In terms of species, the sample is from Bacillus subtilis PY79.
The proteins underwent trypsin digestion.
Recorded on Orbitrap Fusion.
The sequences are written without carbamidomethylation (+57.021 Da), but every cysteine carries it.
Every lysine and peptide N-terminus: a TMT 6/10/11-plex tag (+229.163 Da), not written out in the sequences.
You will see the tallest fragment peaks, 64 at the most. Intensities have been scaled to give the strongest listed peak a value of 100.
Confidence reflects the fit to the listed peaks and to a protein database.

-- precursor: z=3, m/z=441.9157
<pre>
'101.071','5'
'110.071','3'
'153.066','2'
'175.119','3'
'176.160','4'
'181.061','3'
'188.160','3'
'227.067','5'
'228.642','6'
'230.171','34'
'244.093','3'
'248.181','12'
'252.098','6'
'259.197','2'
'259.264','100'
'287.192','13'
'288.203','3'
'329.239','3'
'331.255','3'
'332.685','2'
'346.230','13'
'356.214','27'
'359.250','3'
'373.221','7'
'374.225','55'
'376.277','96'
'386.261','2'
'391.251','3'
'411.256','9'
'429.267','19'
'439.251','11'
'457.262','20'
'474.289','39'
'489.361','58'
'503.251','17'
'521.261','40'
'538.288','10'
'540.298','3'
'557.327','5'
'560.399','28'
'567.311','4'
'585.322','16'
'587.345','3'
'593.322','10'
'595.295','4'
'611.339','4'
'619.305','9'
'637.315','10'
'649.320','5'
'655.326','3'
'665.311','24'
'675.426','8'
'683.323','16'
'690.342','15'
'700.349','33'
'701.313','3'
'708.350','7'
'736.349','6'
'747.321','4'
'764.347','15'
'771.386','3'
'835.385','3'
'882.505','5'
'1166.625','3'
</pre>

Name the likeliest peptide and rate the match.
GSM(+15.99)QDALK
Estimated confidence: very strong
Not ruled out: none in contention

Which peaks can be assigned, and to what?
Q immonium 101.071, tag ion 230.171, QD internal 244.093, a1 259.197, b1 287.192, a2 346.230, b2-H2O 356.214, y1-NH3 359.250, b2 374.225, y1 376.277, b3-CH4SO 457.262, y2 489.361, b3-H2O 503.251, b3 521.261, y3 560.399, b4-CH4SO 585.322, b4 649.320, y4 675.426, b5-CH4SO 700.349, a5 736.349, b5-NH3 747.321, b5 764.347, b6-CH4SO 771.386, b6 835.385

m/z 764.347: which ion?
m/z 764.347 is identified as b5, representing the first 5 residues (GSMQD), charge 1+.

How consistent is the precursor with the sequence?
From the calculated m/z, 441.9163, an error of -1.3 ppm follows.

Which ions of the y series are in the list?
y1, y2, y3 and y4.